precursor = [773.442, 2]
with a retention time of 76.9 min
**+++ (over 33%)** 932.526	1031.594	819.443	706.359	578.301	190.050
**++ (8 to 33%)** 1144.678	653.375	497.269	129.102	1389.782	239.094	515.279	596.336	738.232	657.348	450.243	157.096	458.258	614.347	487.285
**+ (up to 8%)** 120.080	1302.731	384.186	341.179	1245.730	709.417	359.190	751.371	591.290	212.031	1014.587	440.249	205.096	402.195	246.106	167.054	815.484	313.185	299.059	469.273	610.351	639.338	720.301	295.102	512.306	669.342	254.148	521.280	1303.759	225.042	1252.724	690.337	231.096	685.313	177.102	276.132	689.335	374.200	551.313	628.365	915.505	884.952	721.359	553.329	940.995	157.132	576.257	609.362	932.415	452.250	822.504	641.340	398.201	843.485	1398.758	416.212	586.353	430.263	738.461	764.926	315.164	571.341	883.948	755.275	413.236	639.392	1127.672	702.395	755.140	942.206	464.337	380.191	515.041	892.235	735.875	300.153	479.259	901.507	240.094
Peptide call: GVSGTLVLLQGARGFA
How sure: high, 99%
PTMs: none | Explained intensity: 62% | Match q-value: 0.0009 | Protein: Monocyte differentiation antigen CD14 (CD14, P08571) | Protein positions: 360-375 | Taxon: Homo sapiens | Precursor neutral mass: 1544.869 Da
Marked peaks:
imm. F 120.080
a2 129.102
b2 157.096
int GF-CO 177.102
int GF 205.096
int SGT 246.106
y3-H2O 276.132
int SGTL 359.190
a5 374.200
b5-H2O 384.186
b5 402.195
y4 450.243
y9-NH3²⁺ 458.258
a6 487.285
b6-H2O 497.269
b6 515.279
y5 521.280
y6 578.301
a7 586.353
b7-H2O 596.336
b7 614.347
y7-NH3 689.335
y7 706.359
b8-H2O 709.417
prec-NH3²⁺ 764.926
y8 819.443
b9-H2O 822.504
y9-NH3 915.505
y9 932.526
y10 1031.594
y11 1144.678
y12 1245.730
b13 1252.724
y14 1389.782

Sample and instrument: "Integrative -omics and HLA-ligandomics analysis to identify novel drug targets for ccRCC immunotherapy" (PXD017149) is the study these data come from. Sample: Homo sapiens. Conditions of this sample: material: tumor tissue; clinical group: clear cell renal cell carcinoma; extract: HLA class II peptides (Tü39 and L243 immunoprecipitation). Note that the peptides were measured with no protease digestion. Acquired on LTQ Orbitrap with HCD.